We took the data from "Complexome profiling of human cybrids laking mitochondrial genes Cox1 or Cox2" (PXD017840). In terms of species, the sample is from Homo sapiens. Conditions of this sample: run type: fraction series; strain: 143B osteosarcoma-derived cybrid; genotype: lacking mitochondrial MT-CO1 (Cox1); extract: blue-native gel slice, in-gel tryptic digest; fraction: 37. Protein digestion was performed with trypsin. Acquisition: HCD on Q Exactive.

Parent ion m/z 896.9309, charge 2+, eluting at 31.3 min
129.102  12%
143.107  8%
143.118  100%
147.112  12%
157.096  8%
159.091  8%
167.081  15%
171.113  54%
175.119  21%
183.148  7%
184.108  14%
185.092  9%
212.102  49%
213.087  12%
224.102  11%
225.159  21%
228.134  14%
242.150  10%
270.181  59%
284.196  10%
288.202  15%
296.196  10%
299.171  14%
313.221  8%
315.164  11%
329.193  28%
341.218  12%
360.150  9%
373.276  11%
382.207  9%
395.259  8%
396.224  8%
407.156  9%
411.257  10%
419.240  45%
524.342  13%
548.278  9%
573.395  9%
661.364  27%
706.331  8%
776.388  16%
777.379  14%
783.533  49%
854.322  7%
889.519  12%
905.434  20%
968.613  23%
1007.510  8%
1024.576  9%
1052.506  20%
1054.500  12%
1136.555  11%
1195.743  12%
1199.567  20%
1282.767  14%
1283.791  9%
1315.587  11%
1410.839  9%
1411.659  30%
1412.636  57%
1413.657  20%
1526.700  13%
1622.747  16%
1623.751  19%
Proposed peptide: (cam)-IPNPDFFEDLEPFR (90%)
Calculated mass: 1791.8468 Da
Protein: Calnexin (CANX, P27824)
Organism: Homo sapiens
Neutral mass: 1791.847 Da
Residues the ladder does not order: P2-N3, P4-D5, P12-F13
Fragment ions:
* 143.12 = a1
* 171.11 = b1
* 175.12 = y1
* 382.21 = b3
* 419.24 = y3
* 548.28 = y4
* 661.36 = y5
* 706.33 = y11++
* 776.39 = y6
* 905.43 = y7
* 1052.51 = y8
* 1199.57 = y9
* 1411.66 = y11
* 1622.75 = y13
* 1623.75 = y13 M+1